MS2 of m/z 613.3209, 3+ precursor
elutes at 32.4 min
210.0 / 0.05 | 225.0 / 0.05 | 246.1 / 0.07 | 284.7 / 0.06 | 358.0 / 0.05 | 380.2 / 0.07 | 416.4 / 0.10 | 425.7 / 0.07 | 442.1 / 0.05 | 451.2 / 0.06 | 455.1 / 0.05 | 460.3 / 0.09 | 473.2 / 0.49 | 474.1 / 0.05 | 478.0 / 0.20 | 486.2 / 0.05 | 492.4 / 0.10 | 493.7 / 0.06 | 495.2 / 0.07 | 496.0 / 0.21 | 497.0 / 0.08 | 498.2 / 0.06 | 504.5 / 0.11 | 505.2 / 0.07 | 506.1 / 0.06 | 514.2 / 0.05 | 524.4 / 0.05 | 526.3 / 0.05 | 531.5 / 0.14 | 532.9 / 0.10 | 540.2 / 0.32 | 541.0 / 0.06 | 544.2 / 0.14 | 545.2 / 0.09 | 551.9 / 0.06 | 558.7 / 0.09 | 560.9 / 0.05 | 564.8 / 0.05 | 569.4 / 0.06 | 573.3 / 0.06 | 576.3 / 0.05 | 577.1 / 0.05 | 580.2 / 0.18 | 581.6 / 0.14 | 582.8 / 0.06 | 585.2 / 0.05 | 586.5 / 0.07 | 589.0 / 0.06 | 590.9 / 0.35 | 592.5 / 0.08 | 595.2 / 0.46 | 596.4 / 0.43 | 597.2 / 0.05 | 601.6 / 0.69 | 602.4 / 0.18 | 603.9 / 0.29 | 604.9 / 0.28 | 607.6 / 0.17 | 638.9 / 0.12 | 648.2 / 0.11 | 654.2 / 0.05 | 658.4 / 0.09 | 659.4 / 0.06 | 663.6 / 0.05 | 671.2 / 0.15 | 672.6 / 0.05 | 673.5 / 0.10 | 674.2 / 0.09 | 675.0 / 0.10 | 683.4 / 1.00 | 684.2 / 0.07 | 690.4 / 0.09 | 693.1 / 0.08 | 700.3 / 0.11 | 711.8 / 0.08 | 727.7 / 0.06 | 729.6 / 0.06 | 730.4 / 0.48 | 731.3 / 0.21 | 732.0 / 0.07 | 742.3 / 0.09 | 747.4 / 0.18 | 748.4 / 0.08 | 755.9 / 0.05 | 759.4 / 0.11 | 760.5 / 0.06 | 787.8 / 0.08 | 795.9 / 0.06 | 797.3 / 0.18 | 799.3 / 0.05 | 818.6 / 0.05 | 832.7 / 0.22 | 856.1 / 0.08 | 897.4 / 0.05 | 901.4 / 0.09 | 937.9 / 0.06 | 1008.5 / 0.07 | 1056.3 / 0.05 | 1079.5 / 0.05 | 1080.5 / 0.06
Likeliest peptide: GATVLAEHSAAATNAGAVAR
Confidence: almost certain
PTMs: none
Molecular formula: C76H128N26O27
Theoretical neutral mass: 1836.9442 Da
Share of listed intensity explained: 35%
Bond coverage: 10 of 19
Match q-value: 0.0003
Observed mass: 1836.941 Da
Order not fixed by the main ion series: G1-A10
Matched peaks: {"246.1": "y(2)", "416.4": "y(4)", "473.2": "y(5)", "544.2": "y(6)", "658.4": "y(7)", "759.4": "y(8)", "901.4": "y(10)", "451.2": "y(10)++", "1008.5": "b(11)", "1079.5": "b(12)", "540.2": "b(12)++", "590.9": "b(13)++", "648.2": "b(14)++", "683.4": "b(15)++", "747.4": "b(17)++", "797.3": "b(18)++", "832.7": "b(19)++", "496.0": "b(11)-H2O++", "638.9": "b(14)-H2O++", "460.3": "b(10)-H2O++ or y(15)-H2O+++", "607.6": "parent-H2O+++", "474.1": "y(5) isotope", "760.5": "y(8) isotope"}

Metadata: Protein digestion was performed with trypsin. Fragmentation type: CID. Fragments were measured at unit resolution, so match them within 0.5 m/z.